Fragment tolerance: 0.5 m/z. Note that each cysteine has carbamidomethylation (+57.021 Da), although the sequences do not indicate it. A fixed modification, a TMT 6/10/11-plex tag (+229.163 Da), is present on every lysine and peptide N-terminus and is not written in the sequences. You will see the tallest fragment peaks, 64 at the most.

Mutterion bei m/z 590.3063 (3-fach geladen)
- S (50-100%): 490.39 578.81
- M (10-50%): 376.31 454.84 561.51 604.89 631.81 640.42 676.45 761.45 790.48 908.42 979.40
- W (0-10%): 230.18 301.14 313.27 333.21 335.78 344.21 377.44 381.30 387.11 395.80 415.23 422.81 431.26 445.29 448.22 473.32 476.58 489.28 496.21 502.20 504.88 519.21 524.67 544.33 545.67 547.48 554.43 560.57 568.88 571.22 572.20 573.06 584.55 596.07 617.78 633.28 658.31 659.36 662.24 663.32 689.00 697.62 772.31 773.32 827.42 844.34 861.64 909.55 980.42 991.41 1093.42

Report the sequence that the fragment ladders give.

The precursor ion at m/z 590.3063 carries charge 3+, so its neutral mass is 1767.897 Da.

The y series goes from the C-terminus, and its starting value is water plus a proton (19.018):
y1 376.31: +357.29 = K(+229.16)
y2 490.39: +114.08 = N
y3 561.51: +71.12 = A
y4 676.45: +114.94 = D
y5 790.48: +114.03 = N
y6 861.64: +71.16 = A
Subtract the last y ion from the whole peptide (MH+): 907.26 = a gap, not read here

b series (read from the N-terminus; start 1.007, a proton):
b2 445.29: +444.28 = a mass that would fit N + T, or Q + S, after taking off the terminal +229.16
b3 502.20: +56.91 = G
b5 761.45: +259.25 = a mass that would fit C(+57.02) + V, or M + Q
b6 908.42: +146.97 = F
b7 979.40: +70.98 = A

These steps get as far as [444.28]G[259.25]FANDANK, leaving the gaps open.

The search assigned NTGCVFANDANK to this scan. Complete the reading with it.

444.28 Da is (+229.16)-NT, whose residues add up to 444.254.
259.25 Da is C(+57.02)V, whose residues add up to 259.099.
Whole peptide: calculated 1767.898 Da, measured 1767.897.

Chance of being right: 99%
Explained peaks: 376.31 is y1, 490.39 is y2, 561.51 is y3, 676.45 is y4, 790.48 is y5, 395.80 is y5^2+, 861.64 is y6, 431.26 is y6^2+, 504.88 is y7^2+, 445.29 is b2, 502.20 is b3, 761.45 is b5, 908.42 is b6, 454.84 is b6^2+, 979.40 is b7, 547.48 is b8^2+, 604.89 is b9^2+, 640.42 is b10^2+, 697.62 is b11^2+, 473.32 is y2-NH3, 544.33 is y3-NH3, 659.36 is y4-NH3, 377.44 is y1 isotope, 909.55 is b6 isotope, 980.42 is b7 isotope